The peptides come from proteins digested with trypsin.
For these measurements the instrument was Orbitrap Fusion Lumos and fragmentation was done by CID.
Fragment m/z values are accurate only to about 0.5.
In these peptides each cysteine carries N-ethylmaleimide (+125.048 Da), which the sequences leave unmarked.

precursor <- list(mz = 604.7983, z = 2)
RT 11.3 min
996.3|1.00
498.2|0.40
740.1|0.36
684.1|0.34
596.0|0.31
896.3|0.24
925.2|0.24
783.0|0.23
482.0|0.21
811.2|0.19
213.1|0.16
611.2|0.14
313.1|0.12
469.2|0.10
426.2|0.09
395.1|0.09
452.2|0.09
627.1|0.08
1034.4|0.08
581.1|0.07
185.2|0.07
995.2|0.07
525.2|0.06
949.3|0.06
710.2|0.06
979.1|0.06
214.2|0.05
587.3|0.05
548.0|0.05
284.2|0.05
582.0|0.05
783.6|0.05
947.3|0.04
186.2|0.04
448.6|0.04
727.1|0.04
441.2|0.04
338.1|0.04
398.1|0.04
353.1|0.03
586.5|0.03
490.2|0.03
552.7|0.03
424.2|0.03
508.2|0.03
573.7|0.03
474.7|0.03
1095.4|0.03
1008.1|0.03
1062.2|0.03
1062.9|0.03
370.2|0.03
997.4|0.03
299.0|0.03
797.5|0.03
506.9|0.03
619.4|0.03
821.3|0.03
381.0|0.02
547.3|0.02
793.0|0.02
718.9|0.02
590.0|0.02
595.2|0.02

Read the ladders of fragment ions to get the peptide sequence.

The precursor sits at m/z 604.7983 with charge 2+, so the neutral mass is 1207.582 Da.

y ions in order from the C-terminus, measured from water plus a proton (19.018):
y2 338.1: +319.1 = maybe R + Y; order not shown
y3 395.1: +57.0 = G
y4 482.0: +86.9 = S
y5 611.2: +129.2 = E
y6 740.1: +128.9 = E
y7 811.2: +71.1 = A
y8 925.2: +114.0 = N
y9 996.3: +71.1 = A
y10 1095.4: +99.1 = V
From the final y ion to the whole peptide (MH+): 113.2 = L/I

Starting from a proton (1.007), the b series reads from the N-terminus:
b2 213.1: +212.1 = maybe D + P, or L/I + V; order not shown
b3 284.2: +71.1 = A
b4 398.1: +113.9 = N
b5 469.2: +71.1 = A
b ion 1034.4: +565.2 = an unresolved gap
MH+ less water exceeds the last b ion by 156.2, corresponding to R

Across the two ladders, b 1034.4 to the complement of y 338.1: 162.9 = Y

Match: IVANAEESGYR, calculated mass 1207.583 Da. Caveat: nothing in these steps tells L from I.

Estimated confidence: confident
Annotation: a2 at 185.2 | b2 at 213.1 | b3 at 284.2 | y2 at 338.1 | a4 at 370.2 | b4-NH3 at 381.0 | y3 at 395.1 | b4 at 398.1 | a5 at 441.2 | b5-NH3 at 452.2 | b5 at 469.2 | y4 at 482.0 | b6-NH3 at 581.1 | precursor-H2O(2+) at 596.0 | y5 at 611.2 | b7-NH3 at 710.2 | y6 at 740.1 | y7 at 811.2 | y8 at 925.2 | y9 at 996.3 | y9+i at 997.4 | b10 at 1034.4 | y10 at 1095.4